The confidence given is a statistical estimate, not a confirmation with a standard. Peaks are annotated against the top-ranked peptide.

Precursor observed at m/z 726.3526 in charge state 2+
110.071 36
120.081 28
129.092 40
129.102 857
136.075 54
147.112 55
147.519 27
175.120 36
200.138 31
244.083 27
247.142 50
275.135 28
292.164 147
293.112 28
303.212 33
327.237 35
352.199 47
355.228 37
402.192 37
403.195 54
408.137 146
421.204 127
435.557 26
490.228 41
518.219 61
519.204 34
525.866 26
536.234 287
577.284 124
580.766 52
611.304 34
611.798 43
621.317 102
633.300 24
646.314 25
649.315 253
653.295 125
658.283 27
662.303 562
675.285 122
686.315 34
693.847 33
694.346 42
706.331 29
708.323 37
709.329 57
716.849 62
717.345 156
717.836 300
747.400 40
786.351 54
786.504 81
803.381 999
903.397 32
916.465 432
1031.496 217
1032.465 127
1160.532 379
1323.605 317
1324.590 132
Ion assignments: 147.112: y1 | 303.212: y2 | 577.284: y4 | 706.331: y5 | 803.381: y6 | 402.192: y6²⁺ | 916.465: y7 | 1031.496: y8 | 1160.532: y9 | 580.766: y9²⁺ | 1323.605: y10 | 662.303: y10²⁺ | 292.164: b2 | 421.204: b3 | 536.234: b4 | 649.315: b5 | 653.295: b10²⁺ | 129.102: y1-H2O | 786.351: y6-NH3 | 275.135: b2-NH3 | 403.195: b3-H2O | 518.219: b4-H2O | 519.204: b4-NH3 | 717.345: precursor-H2O²⁺ | 717.836: precursor-NH3²⁺ | 293.112: internal-YE | 408.137: internal-YED | 136.075: imm. Y
Candidate sequences:
1) KYEDLPENC(+57.02)RK, 99%
Modifications: carbamidomethylation on C9
Monoisotopic mass: 1450.6875 Da
Matched intensity: 79%
Bonds covered: 9 of 10
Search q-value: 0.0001
Residues the ladder does not order: N8-C9

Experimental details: Proteolysis: trypsin.